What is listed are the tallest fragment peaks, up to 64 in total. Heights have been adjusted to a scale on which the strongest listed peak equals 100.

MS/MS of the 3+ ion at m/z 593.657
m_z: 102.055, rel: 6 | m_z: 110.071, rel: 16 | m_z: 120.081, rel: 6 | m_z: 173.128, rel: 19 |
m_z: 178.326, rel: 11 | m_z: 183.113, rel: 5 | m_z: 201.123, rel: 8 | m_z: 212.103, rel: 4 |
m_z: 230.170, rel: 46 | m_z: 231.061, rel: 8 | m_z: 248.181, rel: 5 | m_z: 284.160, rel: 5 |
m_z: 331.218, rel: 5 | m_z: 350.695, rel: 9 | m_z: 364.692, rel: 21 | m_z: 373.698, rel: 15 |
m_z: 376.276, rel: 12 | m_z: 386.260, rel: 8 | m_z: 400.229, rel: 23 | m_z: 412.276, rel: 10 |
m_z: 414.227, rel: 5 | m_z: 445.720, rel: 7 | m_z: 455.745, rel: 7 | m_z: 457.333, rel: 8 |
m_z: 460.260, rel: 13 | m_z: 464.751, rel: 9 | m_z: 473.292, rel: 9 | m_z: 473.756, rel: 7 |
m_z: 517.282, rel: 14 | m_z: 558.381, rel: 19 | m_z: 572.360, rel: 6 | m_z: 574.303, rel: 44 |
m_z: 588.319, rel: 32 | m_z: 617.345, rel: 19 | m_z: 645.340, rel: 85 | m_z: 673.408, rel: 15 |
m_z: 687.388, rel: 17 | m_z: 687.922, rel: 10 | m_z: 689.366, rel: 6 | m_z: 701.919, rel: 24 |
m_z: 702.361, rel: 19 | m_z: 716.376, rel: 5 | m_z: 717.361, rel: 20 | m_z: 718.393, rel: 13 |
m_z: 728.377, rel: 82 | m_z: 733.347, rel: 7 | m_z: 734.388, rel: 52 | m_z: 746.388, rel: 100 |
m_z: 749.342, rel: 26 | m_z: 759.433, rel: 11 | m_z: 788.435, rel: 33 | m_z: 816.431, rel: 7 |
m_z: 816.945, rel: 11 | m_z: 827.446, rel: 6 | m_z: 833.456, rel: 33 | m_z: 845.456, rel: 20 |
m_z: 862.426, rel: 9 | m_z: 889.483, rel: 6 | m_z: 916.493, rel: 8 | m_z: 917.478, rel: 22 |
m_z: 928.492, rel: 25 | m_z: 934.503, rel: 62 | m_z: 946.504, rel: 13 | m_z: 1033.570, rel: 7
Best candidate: [+229.1629]-TEGGATVTVK[+229.1629]DDQ (99%)
Mods: a TMT 6/10/11-plex tag on the N-terminus and a TMT 6/10/11-plex tag on K10 | Molecular formula: C69[13C]8H129N17[15N]2O28 | Intensity explained: 75% | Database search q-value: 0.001 | Protein's organism: Mus musculus | Specificity: one end was not made by the enzyme
Peak assignments: y4 = 734.388 | y5 +V = 833.456 | y6 +T = 934.503 | y7 +V = 1033.570 | b1 +[+229.1629]-T = 331.218 | b2 +E = 460.260 | b3 +G = 517.282 | b4 +G = 574.303 | b5 +A = 645.340 | b6 +T = 746.388 | b7 +V = 845.456 | b8 +T = 946.504 | b10²⁺ +VK[+229.1629] = 701.919 | b11²⁺ +D = 759.433 | b12²⁺ +D = 816.945 | y4-H2O = 716.376 | y4-NH3 = 717.361 | y5-NH3 = 816.431 | y6-H2O = 916.493 | y6-NH3 = 917.478 | b6-H2O = 728.377 | b7-H2O = 827.446 | b8-H2O = 928.492 | a5 = 617.345 | a6 = 718.393 | internal TV-CO = 173.128 | internal TV-H2O = 183.113 | internal TV = 201.123 | internal DD = 231.061 | internal VK[+229.1629] = 457.333 | internal K[+229.1629]D = 473.292 | internal TVK[+229.1629] = 558.381 | internal VK[+229.1629]D = 572.360 | internal K[+229.1629]DD = 588.319 | internal TVK[+229.1629]D = 673.408 | internal VK[+229.1629]DD = 687.388 | immonium E = 102.055 | tag ion = 230.170

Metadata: The sample material stems from Mus musculus. Tissue proteins extracted, trypsin digested, TMT 10-plex labeled and pooled; acetyl-lysine immunoaffinity enrichment, then TiO2 phosphopeptide enrichment of flow-through; 2D nanoLC-MS/MS on Dionex UltiMate 3000 with Orbitrap Fusion Lumos, MS2 quantification. The sample: strain: C57BL/6J; material: quadriceps muscle; extract: TiO2 phosphopeptide enrichment (acetyl-lysine flow-through); sex: male; mixed groups: young, aged, aged + Corylin, pooled reference. The peptides result from digestion with trypsin. Spectra were acquired on Orbitrap Fusion Lumos.